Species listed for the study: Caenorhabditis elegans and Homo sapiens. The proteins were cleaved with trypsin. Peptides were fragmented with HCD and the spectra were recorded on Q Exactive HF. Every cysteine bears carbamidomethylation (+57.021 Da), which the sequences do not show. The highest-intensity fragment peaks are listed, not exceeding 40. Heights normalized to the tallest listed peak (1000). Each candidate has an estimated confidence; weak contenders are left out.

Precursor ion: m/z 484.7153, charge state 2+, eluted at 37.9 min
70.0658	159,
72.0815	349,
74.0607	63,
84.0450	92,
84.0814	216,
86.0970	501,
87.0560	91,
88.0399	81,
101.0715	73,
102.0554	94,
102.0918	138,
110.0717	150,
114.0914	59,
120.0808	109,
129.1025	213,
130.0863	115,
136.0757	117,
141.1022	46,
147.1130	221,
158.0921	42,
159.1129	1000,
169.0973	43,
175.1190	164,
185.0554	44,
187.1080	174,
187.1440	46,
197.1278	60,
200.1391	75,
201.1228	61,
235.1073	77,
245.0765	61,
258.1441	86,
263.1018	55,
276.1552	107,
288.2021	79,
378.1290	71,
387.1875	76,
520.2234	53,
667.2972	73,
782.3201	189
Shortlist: {"SVDFDEEK": "confident"}
Mods: none
Molecular formula: C41H61N9O18
Calculated monoisotopic mass: 967.4135 Da
Explained intensity: 64%
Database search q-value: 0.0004
Source protein: Alpha-mannosidase (aman-2, Q2PJ74)
Position in protein: 76-83
Protein's organism: Caenorhabditis elegans
Residues whose order the peaks leave open: S1-V2, D5-E6
Peak assignments: 147.1130 is y1, 276.1552 is y2, 520.2234 is y4, 667.2972 is y5, 782.3201 is y6, 187.1080 is b2, 129.1025 is y1-H2O, 130.0863 is y1-NH3, 258.1441 is y2-H2O, 387.1875 is y3-H2O, 169.0973 is b2-H2O, 159.1129 is a2, 235.1073 is int DF-CO, 245.0765 is int DE, 263.1018 is int DF, 378.1290 is int DFD, 72.0815 is imm. V, 84.0450 is imm. E-H2O, 84.0814 is imm. K-NH3, 88.0399 is imm. D, 102.0554 is imm. E, 120.0808 is imm. F